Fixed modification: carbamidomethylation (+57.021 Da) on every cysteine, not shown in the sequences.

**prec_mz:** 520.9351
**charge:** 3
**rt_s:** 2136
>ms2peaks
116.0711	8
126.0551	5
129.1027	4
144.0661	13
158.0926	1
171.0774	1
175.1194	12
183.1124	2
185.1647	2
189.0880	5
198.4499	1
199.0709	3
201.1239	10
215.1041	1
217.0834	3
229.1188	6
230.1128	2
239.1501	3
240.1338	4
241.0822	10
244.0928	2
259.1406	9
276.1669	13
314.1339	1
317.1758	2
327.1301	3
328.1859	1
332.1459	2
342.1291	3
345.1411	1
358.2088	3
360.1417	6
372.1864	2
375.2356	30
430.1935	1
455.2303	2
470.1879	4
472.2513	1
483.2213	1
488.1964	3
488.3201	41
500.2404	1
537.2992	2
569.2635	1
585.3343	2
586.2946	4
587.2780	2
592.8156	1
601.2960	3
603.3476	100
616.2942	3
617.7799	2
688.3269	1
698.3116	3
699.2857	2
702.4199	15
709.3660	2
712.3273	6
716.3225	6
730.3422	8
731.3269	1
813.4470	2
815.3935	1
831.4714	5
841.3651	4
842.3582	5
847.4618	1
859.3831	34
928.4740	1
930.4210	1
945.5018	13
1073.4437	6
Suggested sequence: (ac)-TDTQKNEVDLVTR
Probability: 0.99
Modifications: acetylation on the N-terminus
Elemental formula: C64H109N19O26
Theoretical neutral mass: 1559.7791 Da
Error: +2.8 ppm
Intensity explained: 86%
Bond coverage: 11 of 12
Protein: Ubiquitin-activating enzyme E1 1 (SMACR_01774, A0A8S9A3E3)
Residues: 2-14
Species: Sordaria macrospora
Order not shown by the fragments: D2-T3
Fragment annotation:
m/z 603.3476: y(5)
m/z 488.3201: y(4)
m/z 859.3831: b(7)
m/z 375.2356: y(3)
m/z 702.4199: y(6)
m/z 144.0661: b(1)
m/z 276.1669: y(2)
m/z 945.5018: y(8)
m/z 175.1194: y(1)
m/z 201.1239: internal VT
m/z 241.0822: b(2)-H2O
m/z 259.1406: y(2)-NH3
m/z 116.0711: a(1)
m/z 730.3422: b(6)
m/z 229.1188: internal EV
m/z 360.1417: b(3)
m/z 712.3273: b(6)-H2O
m/z 189.0880: internal DT-CO
m/z 842.3582: b(7)-NH3
m/z 470.1879: b(4)-H2O
m/z 841.3651: b(7)-H2O
m/z 616.2942: b(5)
m/z 342.1291: b(3)-H2O
m/z 358.2088: y(3)-NH3
m/z 217.0834: internal DT
m/z 488.1964: b(4)
m/z 327.1301: internal DTQ-H2O
m/z 199.0709: internal DT-H2O
m/z 244.0928: internal NE
m/z 372.1864: internal KNE
m/z 585.3343: y(5)-H2O
m/z 709.3660: y(12)++
m/z 183.1124: internal VT-H2O
m/z 230.1128: internal TQ
m/z 332.1459: a(3)
m/z 537.2992: y(9)++
m/z 813.4470: y(7)-H2O
m/z 928.4740: y(8)-NH3
m/z 345.1411: internal DTQ
m/z 328.1859: internal VDL
m/z 430.1935: b(7)++
m/z 215.1041: internal VD
m/z 472.2513: internal TQKN
m/z 158.0926: y(1)-NH3
m/z 592.8156: y(10)-NH3++

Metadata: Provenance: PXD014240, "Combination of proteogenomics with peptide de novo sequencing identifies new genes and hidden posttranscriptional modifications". The analysed material came from Sordaria macrospora. Conditions of this sample: strain: R19027 (wild type); genotype: wild type; genome: PRJNA391581; material: mycelium; time: 7 days; medium: BMM liquid medium; method: trypsin digestion, pH 8. Digest: trypsin.